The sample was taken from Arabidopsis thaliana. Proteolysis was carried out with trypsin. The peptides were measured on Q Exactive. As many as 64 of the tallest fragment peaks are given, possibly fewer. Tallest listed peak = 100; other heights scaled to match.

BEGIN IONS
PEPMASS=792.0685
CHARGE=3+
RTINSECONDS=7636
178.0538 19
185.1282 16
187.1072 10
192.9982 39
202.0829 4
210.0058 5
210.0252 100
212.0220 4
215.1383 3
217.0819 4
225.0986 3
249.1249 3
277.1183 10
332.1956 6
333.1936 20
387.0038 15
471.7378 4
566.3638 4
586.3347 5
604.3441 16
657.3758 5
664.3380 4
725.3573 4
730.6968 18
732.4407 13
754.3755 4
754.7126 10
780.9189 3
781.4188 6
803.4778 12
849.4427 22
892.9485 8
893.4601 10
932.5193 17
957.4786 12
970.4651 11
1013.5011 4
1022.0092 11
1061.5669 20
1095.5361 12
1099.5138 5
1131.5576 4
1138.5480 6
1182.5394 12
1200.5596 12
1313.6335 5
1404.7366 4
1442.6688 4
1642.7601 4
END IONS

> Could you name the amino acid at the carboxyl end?
K, that is, lysine.

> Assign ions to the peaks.
  185.1282 b2
  215.1383 internal TL
  217.0819 internal ES
  225.0986 internal SH
  249.1249 internal FE-CO
  277.1183 internal FE
  332.1956 b3
  333.1936 y2
  586.3347 y5-H2O
  604.3441 y5
  730.6968 y19^3+
  732.4407 y6
  754.3755 y20^3+
  754.7126 y20^3+ 13C
  780.9189 y14^2+
  781.4188 y14^2+ 13C
  803.4778 y7
  849.4427 y15^2+
  892.9485 y16^2+
  932.5193 y8
  957.4786 y17^2+
  970.4651 b9
  1013.5011 y18-NH3^2+
  1022.0092 y18^2+
  1061.5669 y9
  1095.5361 y19^2+
  1099.5138 b10
  1182.5394 b11-H2O
  1200.5596 b11
  1313.6335 b12
  1404.7366 y12
  1442.6688 b13
  1642.7601 b15

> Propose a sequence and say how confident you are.
LAFEESHGVETLEEAKSALWK
Estimated probability: 0.99